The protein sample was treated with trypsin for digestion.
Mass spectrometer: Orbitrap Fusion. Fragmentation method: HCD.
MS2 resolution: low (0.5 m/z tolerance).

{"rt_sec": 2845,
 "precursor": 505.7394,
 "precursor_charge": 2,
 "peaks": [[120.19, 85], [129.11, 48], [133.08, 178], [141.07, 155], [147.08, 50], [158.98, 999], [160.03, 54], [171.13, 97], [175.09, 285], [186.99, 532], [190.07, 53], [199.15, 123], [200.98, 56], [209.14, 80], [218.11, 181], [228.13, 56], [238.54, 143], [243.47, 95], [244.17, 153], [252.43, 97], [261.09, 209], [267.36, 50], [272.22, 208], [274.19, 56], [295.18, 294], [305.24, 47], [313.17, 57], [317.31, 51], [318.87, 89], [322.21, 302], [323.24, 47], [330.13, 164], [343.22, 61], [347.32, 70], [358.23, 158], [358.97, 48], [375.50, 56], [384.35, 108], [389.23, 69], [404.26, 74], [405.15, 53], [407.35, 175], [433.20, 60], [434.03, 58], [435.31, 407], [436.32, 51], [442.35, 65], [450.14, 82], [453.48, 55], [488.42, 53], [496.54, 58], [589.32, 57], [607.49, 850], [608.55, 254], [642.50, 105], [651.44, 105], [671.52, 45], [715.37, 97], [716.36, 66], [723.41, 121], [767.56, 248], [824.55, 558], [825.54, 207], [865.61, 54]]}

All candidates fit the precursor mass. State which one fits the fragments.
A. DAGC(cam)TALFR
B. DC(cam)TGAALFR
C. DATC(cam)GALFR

Selected: A, DAGC(cam)TALFR.

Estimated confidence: near certain, 99%
Fragment assignments:
m/z 158.98: a2
m/z 607.49: y5
m/z 824.55: y7
m/z 186.99: b2
m/z 435.31: y3
m/z 322.21: y2
m/z 175.09: y1
m/z 608.55: y5+i
m/z 767.56: y6
m/z 825.54: y7+i
m/z 244.17: b3
m/z 384.35: y6²⁺
m/z 120.19: immonium F
m/z 404.26: b4
m/z 589.32: y5-H2O
m/z 436.32: y3+i
m/z 305.24: y2-NH3